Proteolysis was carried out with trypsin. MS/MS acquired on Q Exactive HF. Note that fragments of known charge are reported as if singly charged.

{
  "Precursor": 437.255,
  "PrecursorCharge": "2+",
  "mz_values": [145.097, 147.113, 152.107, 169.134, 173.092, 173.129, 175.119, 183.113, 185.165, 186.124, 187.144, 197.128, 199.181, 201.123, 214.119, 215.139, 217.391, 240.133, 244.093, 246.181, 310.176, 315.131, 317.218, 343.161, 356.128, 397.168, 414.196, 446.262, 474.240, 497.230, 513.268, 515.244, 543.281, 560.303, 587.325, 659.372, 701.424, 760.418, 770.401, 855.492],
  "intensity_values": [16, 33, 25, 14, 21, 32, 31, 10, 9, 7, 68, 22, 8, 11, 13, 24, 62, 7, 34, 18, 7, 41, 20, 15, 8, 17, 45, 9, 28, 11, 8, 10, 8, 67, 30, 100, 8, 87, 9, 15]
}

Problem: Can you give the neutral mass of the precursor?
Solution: M = (m/z − 1.00728) × 2 = 872.495 Da.

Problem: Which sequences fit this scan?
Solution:
  LTVNEAVK 0.99

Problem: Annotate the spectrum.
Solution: y1 at 147.113; y2 at 246.181; y3 at 317.218; y4 at 446.262; y5 at 560.303; y6 at 659.372; y7 at 760.418; b2 at 215.139; y5-NH3 at 543.281; b2-H2O at 197.128; a2 at 187.144; internal TV-CO at 173.129; internal TV-H2O at 183.113; internal VN-CO at 186.124; internal TV at 201.123; internal VN at 214.119; internal NE at 244.093; internal NEA at 315.131; internal VNE at 343.161; internal VNEA at 414.196

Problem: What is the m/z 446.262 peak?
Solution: m/z 446.262 is due to y4, that is, the last 4 residues (EAVK), charge 1+.

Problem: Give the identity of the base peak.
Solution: m/z 659.372 is y6: the last 6 residues (VNEAVK), charge 1+.

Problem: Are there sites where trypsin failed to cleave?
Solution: There are none.